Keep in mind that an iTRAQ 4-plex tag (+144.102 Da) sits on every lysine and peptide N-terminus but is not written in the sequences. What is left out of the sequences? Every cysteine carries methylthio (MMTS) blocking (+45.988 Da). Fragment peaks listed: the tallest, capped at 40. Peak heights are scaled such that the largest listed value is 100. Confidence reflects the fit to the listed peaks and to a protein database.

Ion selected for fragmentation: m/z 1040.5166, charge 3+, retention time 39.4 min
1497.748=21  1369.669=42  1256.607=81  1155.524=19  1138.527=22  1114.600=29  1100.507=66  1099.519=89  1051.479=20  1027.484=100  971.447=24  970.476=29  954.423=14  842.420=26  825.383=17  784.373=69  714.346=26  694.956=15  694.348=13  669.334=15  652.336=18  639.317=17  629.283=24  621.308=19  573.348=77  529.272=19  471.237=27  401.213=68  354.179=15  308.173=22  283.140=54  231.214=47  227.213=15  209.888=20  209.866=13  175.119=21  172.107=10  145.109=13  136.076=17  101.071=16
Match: YYPTSSQQPGQLQQLTQGQQGQQPER - 0.99
Modified residues: only the fixed ones; Theoretical neutral mass: 3118.5190 Da; Error: +2.9 ppm; Share of listed intensity explained: 63%; Bond coverage: 15 of 25; Stretches of unproven order: P3-T4, S5-Q7, P9-Q13, T16-Q17, G21-Q22, P24-E25
Interpreted peaks:
- 175.119: y1
- 401.213: y3
- 529.272: y4
- 714.346: y6
- 842.420: y7
- 970.476: y8
- 1027.484: y9
- 1256.607: y11
- 1369.669: y12
- 1497.748: y13
- 308.173: b1
- 471.237: b2
- 669.334: b4
- 971.447: b7
- 1099.519: b8
- 639.317: y5-H2O
- 1138.527: y10-NH3
- 825.383: b6-H2O
- 954.423: b7-NH3
- 283.140: int QPG
- 354.179: int QQP
- 101.071: imm Q
- 136.076: imm Y
- 145.109: whole tag

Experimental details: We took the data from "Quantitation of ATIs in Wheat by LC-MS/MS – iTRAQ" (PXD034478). The study covers Triticum aestivum and Triticum turgidum subsp. durum. Sample details: material: wholemeal flour (grain); extract: total extractable protein (50% 1-propanol, Tris-HCl, DTT), tryptic peptides; itraq mix: control cultivar (114, 116) and ATI-silenced line (115, 117). Digestion of the proteins employed trypsin. Instrument = Q Exactive HF.